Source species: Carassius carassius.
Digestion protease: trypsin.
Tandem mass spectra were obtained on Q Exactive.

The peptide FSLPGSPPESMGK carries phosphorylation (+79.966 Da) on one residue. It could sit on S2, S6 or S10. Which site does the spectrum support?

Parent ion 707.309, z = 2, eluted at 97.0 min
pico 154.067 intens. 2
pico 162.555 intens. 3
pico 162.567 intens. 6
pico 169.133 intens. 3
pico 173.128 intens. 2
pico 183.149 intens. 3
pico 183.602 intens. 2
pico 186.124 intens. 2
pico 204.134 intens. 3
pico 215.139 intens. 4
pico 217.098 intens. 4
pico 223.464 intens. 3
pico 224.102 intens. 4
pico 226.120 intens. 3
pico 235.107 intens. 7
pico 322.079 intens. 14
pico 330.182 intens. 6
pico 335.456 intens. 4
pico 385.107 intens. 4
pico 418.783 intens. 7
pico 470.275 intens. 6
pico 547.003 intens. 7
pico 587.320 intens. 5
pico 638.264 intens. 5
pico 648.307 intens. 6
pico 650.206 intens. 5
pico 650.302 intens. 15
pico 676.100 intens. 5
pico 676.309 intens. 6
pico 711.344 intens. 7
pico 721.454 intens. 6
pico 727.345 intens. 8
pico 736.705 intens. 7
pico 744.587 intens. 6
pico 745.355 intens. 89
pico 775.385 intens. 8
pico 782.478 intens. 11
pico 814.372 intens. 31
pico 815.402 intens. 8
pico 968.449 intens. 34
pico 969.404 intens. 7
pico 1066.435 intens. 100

Assigned site S6: FSLPGS[Phospho]PPESMGK. b2 at 235.107 and y10 at 1066.435: consistent with S6, not with S2. Agreement with y6 at 648.307 and y7 at 745.355 is found for S6 but not for S10.

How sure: firm, 99%
Peak annotations:
ion	m/z
y2	204.134
y6	648.307
y7	745.355
y10	1066.435
b2	235.107
y2-H2O	186.124
y7-H2O	727.345
y8-H3PO4	814.372
y10-H3PO4	968.449
b2-H2O	217.098
b3-H2O	330.182
internal PGS[Phospho]	322.079